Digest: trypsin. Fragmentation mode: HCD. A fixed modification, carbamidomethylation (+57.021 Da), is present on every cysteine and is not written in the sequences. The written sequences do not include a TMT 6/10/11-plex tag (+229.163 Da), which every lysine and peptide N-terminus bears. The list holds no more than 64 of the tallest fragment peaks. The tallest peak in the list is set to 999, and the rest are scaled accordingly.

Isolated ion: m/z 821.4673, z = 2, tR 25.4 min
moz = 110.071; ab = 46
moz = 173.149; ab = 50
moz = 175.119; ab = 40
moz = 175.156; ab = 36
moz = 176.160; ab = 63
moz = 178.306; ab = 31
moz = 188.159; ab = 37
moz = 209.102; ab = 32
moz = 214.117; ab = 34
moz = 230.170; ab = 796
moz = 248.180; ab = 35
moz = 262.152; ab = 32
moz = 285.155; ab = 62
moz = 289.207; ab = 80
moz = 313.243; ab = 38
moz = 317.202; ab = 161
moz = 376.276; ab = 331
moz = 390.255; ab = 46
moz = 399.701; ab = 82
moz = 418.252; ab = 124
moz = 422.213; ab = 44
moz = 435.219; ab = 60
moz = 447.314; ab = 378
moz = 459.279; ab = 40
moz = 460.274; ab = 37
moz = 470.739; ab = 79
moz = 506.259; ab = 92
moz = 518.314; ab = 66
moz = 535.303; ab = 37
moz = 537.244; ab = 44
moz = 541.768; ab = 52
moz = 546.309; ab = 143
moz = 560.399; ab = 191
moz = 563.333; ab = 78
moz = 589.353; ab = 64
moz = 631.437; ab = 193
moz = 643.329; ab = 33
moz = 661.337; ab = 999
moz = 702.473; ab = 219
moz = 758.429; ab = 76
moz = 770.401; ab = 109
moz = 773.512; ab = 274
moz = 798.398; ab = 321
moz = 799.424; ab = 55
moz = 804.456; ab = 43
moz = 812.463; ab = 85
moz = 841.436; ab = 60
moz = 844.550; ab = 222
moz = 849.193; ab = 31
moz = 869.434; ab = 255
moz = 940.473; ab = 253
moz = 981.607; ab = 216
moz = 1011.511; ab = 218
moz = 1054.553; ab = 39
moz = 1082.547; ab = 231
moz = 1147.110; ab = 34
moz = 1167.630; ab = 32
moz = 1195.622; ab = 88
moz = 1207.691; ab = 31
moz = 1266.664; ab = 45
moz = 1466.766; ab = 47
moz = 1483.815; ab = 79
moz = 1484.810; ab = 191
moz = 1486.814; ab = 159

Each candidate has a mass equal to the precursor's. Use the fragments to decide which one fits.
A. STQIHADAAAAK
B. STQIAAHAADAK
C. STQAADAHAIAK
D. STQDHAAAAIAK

The answer is D. Count the b and y ions that match: 7 for A, 7 for B, 13 for C and 22 for D.

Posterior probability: 99%
Assignments: 110.071 [H immonium]; 209.102 [internal HA]; 214.117 [internal AAA]; 230.170 [cleaved tag]; 285.155 [internal AAAA]; 289.207 [a_1+]; 317.202 [b_1+]; 376.276 [y_1+]; 390.255 [a_2+]; 418.252 [b_2+]; 435.219 [b_6++]; 447.314 [y_2+]; 470.739 [b_7++]; 506.259 [b_8++]; 518.314 [a_3+]; 546.309 [b_3+]; 560.399 [y_3+]; 631.437 [y_4+]; 643.329 [b_4-H2O+]; 661.337 [b_4+]; 702.473 [y_5+]; 770.401 [a_5+]; 773.512 [y_6+]; 798.398 [b_5+]; 812.463 [precursor-H2O++]; 841.436 [a_6+]; 844.550 [y_7+]; 869.434 [b_6+]; 940.473 [b_7+]; 981.607 [y_8+]; 1011.511 [b_8+]; 1054.553 [a_9+]; 1082.547 [b_9+]; 1167.630 [a_10+]; 1195.622 [b_10+]; 1266.664 [b_11+]